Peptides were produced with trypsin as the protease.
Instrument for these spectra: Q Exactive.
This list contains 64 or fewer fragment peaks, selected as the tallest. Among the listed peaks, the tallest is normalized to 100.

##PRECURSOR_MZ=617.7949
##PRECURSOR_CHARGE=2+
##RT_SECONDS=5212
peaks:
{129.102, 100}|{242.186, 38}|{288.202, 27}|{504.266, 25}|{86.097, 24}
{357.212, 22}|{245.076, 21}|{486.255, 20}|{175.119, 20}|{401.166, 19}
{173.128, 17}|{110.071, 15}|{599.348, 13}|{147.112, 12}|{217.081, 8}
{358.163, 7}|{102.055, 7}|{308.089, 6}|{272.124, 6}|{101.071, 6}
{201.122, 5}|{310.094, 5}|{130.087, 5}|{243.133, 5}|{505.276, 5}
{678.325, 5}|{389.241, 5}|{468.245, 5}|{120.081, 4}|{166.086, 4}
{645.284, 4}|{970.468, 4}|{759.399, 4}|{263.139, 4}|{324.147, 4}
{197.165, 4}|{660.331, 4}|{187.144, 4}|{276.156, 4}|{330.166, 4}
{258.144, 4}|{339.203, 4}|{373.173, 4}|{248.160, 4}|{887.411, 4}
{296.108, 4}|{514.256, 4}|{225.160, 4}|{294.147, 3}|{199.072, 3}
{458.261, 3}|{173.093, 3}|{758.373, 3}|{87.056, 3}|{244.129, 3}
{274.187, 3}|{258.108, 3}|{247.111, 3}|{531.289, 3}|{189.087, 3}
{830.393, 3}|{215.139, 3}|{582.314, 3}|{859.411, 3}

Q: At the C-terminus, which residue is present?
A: It is arginine (R).

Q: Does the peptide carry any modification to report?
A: Affirmative: oxidation on M6.

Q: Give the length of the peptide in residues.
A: Length: 10 residues.

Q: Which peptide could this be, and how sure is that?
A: SLNNQM[Oxidation]ENIR
Posterior probability: 0.99
Not ruled out: none

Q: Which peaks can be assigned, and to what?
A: 288.202 is y2, 86.097 is imm. L/I, 175.119 is y1, 173.128 is a2, 102.055 is imm. E, 101.071 is imm. Q, 201.122 is b2, 678.325 is y5, 970.468 is y8-CH4SO, 514.256 is y4-NH3, 87.056 is imm. N, 531.289 is y4

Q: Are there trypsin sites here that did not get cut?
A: The peptide contains none.

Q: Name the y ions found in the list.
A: y1, y2, y4 and y5.